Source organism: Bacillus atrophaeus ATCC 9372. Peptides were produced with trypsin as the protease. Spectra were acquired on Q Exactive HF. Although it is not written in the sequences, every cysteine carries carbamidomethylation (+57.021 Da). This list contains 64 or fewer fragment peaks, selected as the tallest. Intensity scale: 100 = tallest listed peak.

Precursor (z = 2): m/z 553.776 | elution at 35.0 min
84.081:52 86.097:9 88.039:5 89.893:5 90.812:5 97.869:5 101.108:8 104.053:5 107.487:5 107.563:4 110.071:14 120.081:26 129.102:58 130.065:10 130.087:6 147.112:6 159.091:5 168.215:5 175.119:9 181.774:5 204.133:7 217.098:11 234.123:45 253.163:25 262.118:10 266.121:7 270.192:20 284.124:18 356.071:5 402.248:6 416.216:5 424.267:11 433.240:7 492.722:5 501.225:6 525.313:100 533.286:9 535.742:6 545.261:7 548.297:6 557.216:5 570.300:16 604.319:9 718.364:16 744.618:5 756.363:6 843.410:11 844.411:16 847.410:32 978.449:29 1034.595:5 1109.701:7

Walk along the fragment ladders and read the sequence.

The precursor has m/z 553.776 and charge 2+, which gives a neutral mass of 1105.537 Da.

y ions: C-terminus first, starting mass water plus a proton (19.018):
y1 175.119: +156.101 = R
y 402.248: +227.129 = tentatively A + R, or L/I + N, or Q + V, order unknown
y 533.286: +131.038 = M
y 604.319: +71.033 = A
y 718.364: +114.045 = N
y 847.410: +129.046 = E
y 978.449: +131.039 = M
From the last y ion to the whole peptide (MH+): 128.10 = K

These steps get as far as KMENAM{227.129}R, leaving the gaps open.

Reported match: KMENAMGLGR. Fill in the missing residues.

Gap 227.129 -> GLG (227.127)
Total: 1105.537 Da calculated, 1105.537 Da from the precursor.

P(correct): 0.99
Peak identities:
mz,ion
175.119,y1
402.248,y4
533.286,y5
604.319,y6
718.364,y7
847.410,y8
978.449,y9
101.108,a1
545.261,prec-17(2+)
84.081,imm K-17
86.097,imm L/I
104.053,imm M